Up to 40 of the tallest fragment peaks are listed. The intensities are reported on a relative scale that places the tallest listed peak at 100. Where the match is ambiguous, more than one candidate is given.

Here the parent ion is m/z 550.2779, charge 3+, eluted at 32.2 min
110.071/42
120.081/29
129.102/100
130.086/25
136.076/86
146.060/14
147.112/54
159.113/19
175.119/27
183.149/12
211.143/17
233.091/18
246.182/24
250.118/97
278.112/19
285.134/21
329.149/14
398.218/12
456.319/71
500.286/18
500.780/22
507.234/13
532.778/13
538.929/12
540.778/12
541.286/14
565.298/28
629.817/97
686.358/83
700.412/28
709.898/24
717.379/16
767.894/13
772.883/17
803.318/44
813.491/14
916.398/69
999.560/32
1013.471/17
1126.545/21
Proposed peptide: NYIEERSGEDPLVK (99%)
Formula: C71H113N19O26
Precursor error: +0.9 ppm
Share of listed intensity explained: 57%
Bond coverage: 8 of 13
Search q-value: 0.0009
Residues the ladder does not order: R6-D10, P11-L12
Explained peaks:
110.071/42 (?)
120.081/29 (?)
129.102/100 (y(1)-H2O)
130.086/25 (y(1)-NH3)
136.076/86 (immonium Y)
146.060/14 (?)
147.112/54 (y(1))
159.113/19 (?)
175.119/27 (?)
183.149/12 (int PL-CO)
211.143/17 (int PL)
233.091/18 (?)
246.182/24 (y(2))
250.118/97 (a(2))
278.112/19 (b(2))
285.134/21 (?)
329.149/14 (?)
398.218/12 (?)
456.319/71 (y(4))
500.286/18 (?)
500.780/22 (y(9)++)
507.234/13 (?)
532.778/13 (?)
538.929/12 (?)
540.778/12 (?)
541.286/14 (?)
565.298/28 (y(10)++)
629.817/97 (y(11)++)
686.358/83 (y(12)++)
700.412/28 (?)
709.898/24 (?)
717.379/16 (?)
767.894/13 (y(13)++)
772.883/17 (?)
803.318/44 (?)
813.491/14 (?)
916.398/69 (?)
999.560/32 (?)
1013.471/17 (?)
1126.545/21 (?)

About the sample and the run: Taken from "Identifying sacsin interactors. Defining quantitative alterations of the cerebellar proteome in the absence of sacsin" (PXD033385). Species listed for the study: Homo sapiens and Mus musculus. Sample conditions: strain: C57BL/6; material: cerebellum; genotype: wild type; extract: whole tissue lysate (8 M urea); method: Orbitrap Exploris 480. Enzymatic digestion was performed using trypsin. MS/MS fragmentation: HCD.